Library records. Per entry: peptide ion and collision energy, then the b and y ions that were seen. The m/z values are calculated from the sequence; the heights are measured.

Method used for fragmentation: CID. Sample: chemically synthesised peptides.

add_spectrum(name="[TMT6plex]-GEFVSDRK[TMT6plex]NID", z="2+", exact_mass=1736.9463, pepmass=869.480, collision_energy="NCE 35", mz=[416.234,437.769,563.303,662.371,689.398,718.430,726.388,746.420,749.403,802.962,864.430,874.531,989.558,1020.531,1076.590,1175.658,1322.727], rel_int=[1666,667,1666,5332,667,1666,333,7002,1000,10000,1666,3333,333,667,1000,333,1000], label=["b2","y5++","b3","b4","b8++","y4","y10++","b9++","b5","b10++","b6","y5","y6","b7","y7","y8","y9"])

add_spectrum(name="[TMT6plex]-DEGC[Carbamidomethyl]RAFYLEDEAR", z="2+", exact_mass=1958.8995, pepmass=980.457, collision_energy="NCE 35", mz=[345.197,375.199,474.240,490.226,619.268,671.327,691.292,732.352,735.848,743.841,793.361,808.362,847.393,857.883,893.401,895.416,918.430,1042.484,1065.499,1113.521,1228.562,1341.646,1470.688,1486.674,1585.715,1714.758,1785.795], rel_int=[400,1400,300,700,100,100,100,200,300,2200,1300,10000,400,500,800,400,200,400,200,900,100,100,700,200,2300,800,200], label=["b1","y3","b2","y4","y5","b9++","b4","y6","b10++","y12++","b11++","y13++","b5","b12++","b13++","y7","b6","y8","b7","y9","b8","b9","b10","y12","b11","b12","b13"])

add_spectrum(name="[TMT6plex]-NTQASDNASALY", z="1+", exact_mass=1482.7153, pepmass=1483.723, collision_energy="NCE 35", mz=[445.261,573.319,644.357,731.389,846.415,960.458,1031.495,1118.528,1189.565,1302.649], rel_int=[465,2325,2441,1395,10000,3257,3953,3022,5234,5117], label=["b2","b3","b4","b5","b6","b7","b8","b9","b10","b11"])

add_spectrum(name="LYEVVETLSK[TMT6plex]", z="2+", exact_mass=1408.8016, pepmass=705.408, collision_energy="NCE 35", mz=[376.276,463.308,576.392,677.440,806.482,947.508,1034.540], rel_int=[5998,10000,1999,5998,1999,3999,1999], label=["y1","y2","y3","y4","y5","b8","b9"])

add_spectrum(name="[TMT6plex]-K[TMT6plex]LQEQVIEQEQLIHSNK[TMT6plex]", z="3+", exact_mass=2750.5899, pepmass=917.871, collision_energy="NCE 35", mz=[357.708,376.276,414.250,470.793,479.310,490.319,534.822,543.340,577.351,587.428,592.874,599.343,649.416,663.372,700.512,714.410,727.894,777.966,784.436,827.494,828.571,833.970,842.488,897.999,906.517,940.578,957.613,962.521,963.059,1019.601,1026.550,1068.636,1083.092,1085.672,1088.130,1131.646,1184.740,1188.668,1197.679,1297.824,1325.737,1426.867,1454.780,1554.926,1567.864,1683.968,1812.027,1925.111], rel_int=[536,1250,536,536,714,1608,357,1428,5000,536,1428,357,1786,357,536,8569,714,1608,1071,3928,1608,893,4465,1250,1964,1250,536,714,10000,5181,179,893,536,536,3928,1964,893,1786,536,4822,536,1250,536,357,357,357,179,536], label=["y4++","y1","y5++","y6++","b4++","y2","y7++","b5++","y3","b1","b6++","y8++","b7++","y9++","b2","y4","y10++","b9++","y11++","y5","b3","y12++","b10++","y13++","b11++","y6","b4","y14++","b12++","b13++","y15++","y7","y16++","b5","b14++","b15++","b6","b16++","y8","b7","y9","b8","y10","b9","y11","b10","b11","b12"])

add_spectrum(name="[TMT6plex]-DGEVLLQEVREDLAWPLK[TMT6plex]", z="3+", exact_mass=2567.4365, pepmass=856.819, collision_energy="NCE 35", mz=[345.197,376.276,489.360,531.261,536.324,586.413,630.330,678.896,684.888,728.430,743.414,749.409,772.492,792.951,806.923,843.529,863.465,898.983,913.522,956.613,970.064,984.556,992.023,1019.599,1040.549,1071.640,1084.120,1097.091,1112.631,1113.599,1200.683,1212.667,1796.959,1983.038], rel_int=[566,3208,944,944,189,4905,1321,378,1698,5850,2452,566,1887,755,10000,755,944,2264,944,2642,755,1132,2075,1132,944,378,755,2452,1698,2075,189,378,378,378], label=["b1","y1","y2","b3","y7++","y3","b4","y9++","b10++","y10++","b5","b11++","y4","y11++","b12++","y5","b13++","b14++","y13++","y6","y14++","b7","b15++","y15++","b16++","y7","y16++","b17++","y17++","b8","y8","b9","b14","b15"])

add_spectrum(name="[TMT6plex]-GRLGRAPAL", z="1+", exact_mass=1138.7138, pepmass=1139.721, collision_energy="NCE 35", mz=[443.293,527.330,556.377,584.352,613.398,697.436,769.499,840.537,853.537,937.589,1008.626], rel_int=[532,1595,958,2128,1915,4363,6704,3403,2659,213,10000], label=["b2","y5","b3","y6","b4","y7","b5","b6","y8","b7","b8"])

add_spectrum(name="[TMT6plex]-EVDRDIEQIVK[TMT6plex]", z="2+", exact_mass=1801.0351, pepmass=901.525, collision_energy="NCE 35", mz=[359.213,376.276,423.268,458.281,475.344,543.785,573.308,588.428,607.814,615.374,664.356,672.888,713.891,716.487,722.422,729.409,844.436,845.529,957.520,958.613,1073.640,1086.563,1214.621,1229.741,1327.706,1344.768,1426.774,1443.837], rel_int=[1765,10000,196,588,5293,392,10000,2354,2354,784,2549,1177,3333,6860,392,2744,7842,4119,1372,8628,3726,7842,3726,5293,3530,392,6665,1372], label=["b1","y1","y5++","b2","y2","b7++","b3","y3","b8++","y8++","b9++","y9++","b10++","y4","y10++","b4","b5","y5","b6","y6","y7","b7","b8","y8","b9","y9","b10","y10"])